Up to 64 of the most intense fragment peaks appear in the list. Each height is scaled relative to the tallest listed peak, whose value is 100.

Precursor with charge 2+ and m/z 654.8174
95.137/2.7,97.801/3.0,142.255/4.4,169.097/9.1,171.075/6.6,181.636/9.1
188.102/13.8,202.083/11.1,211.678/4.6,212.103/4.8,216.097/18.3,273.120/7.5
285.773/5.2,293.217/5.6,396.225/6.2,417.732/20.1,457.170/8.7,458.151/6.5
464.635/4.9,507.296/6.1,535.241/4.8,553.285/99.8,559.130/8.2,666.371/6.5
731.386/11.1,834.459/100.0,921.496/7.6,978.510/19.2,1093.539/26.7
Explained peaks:
553.285	y5
666.371	y6
834.459	y8
417.732	y8^2+
921.496	y9
978.510	y10
1093.539	y11
216.097	b2
457.170	b5-H2O
458.151	b5-NH3
188.102	a2
169.097	int(PA)
Top hit: NTDGSPAIPHGSR
ID confidence: 0.99
Mods: none
Monoisotopic mass: 1307.6218 Da
Mass error: -1.2 ppm
Bonds covered: 6 of 12
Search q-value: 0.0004
Precursor neutral mass: 1307.620 Da
Residues whose order the peaks leave open: N1-T2, P6-A7, P9-R13

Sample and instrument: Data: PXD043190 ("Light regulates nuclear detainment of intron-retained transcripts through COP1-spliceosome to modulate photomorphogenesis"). Species sampled: Arabidopsis thaliana. Proteins were cut into peptides with trypsin. Spectra from Orbitrap Fusion, fragmentation method HCD.